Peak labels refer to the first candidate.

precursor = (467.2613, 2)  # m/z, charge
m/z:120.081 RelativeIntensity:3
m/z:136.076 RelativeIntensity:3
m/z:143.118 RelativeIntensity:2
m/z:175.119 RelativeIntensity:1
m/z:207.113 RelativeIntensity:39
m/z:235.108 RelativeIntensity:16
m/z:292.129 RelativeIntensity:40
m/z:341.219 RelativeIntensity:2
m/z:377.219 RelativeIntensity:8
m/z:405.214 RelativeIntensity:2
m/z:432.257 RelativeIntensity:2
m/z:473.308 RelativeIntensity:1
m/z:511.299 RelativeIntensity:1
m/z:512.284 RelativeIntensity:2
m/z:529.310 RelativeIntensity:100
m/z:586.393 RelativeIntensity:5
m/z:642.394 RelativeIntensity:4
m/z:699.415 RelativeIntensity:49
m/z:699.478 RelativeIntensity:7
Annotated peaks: imm F 120.081; y1 175.119; a2 207.113; b2 235.108; b3 292.129; a4 377.219; b4 405.214; y4 432.257; y5-H2O 511.299; y5-NH3 512.284; y5 529.310; y6 642.394; y7 699.415
Ranked matches:
1. SFGLPSIGR - 99%
Mods: none; Elemental formula: C42H68N12O12; Mass error: +0.1 ppm; Intensity explained: 93%; Cleavages seen: 5 of 8; Source protein: Propionyl-CoA carboxylase alpha chain, mitochondrial (PCCA, P05165); Location: 408-416; Species: Homo sapiens; Order not shown by the fragments: S1-F2, S6-G8

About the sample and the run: Source species: Homo sapiens. Jurkat-PD-1-OST cells mixed with SILAC heavy (Lys8/Arg10) Raji cells plus SEE, lysed in n-dodecyl-β-maltoside, Strep-Tactin affinity purification, trypsin digestion; Orbitrap Fusion Lumos HCD data-dependent acquisition. Experimental condition: strain: Jurkat T cells with heavy-labelled Raji B cells; material: PD-1-OST affinity-purified complexes from cell lysate; extract: Strep-Tactin affinity purification. Peptides were produced with trypsin as the protease. The instrument was Orbitrap Fusion Lumos. The peak lists were processed by MaxQuant, which moves fragments of known charge to their 1+ m/z.